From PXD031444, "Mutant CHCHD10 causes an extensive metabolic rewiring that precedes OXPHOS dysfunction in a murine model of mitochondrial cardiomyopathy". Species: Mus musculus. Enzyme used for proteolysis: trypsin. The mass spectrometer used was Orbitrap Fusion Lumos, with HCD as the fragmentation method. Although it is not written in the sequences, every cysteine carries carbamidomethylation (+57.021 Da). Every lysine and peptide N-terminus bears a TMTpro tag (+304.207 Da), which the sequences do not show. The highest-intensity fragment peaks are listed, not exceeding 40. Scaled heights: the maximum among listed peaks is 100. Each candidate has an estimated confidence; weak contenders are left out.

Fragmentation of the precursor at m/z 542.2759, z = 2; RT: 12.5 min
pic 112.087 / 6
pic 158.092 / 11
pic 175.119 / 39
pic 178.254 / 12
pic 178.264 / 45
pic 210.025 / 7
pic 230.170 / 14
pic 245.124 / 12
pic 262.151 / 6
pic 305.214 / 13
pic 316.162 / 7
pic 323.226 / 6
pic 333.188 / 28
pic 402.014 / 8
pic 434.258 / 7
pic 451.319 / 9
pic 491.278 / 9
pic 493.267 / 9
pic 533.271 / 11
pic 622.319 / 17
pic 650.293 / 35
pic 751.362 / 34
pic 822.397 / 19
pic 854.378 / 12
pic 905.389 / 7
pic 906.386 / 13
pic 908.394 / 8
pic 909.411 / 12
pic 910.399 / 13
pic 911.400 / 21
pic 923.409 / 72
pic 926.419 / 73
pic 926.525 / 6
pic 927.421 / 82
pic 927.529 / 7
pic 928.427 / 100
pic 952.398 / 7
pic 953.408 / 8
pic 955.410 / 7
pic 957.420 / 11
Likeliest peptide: EGMEASR (prob. 99%)
PTMs: only the fixed ones; Calculated mass: 1082.5351 Da; Share of listed intensity explained: 31%; Bonds covered: 6 of 6; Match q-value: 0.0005; Observed mass: 1082.537 Da; Order taken from the database: none
Ion assignments: {"imm. R-NH3": 112.087, "y1-NH3": 158.092, "y1": 175.119, "y2-NH3": 245.124, "y2": 262.151, "intact tag": 305.214, "y3-NH3": 316.162, "y3": 333.188, "b1": 434.258, "b2": 491.278, "parent-H2O++": 533.271, "b3": 622.319, "y6": 650.293, "b4": 751.362, "b5": 822.397}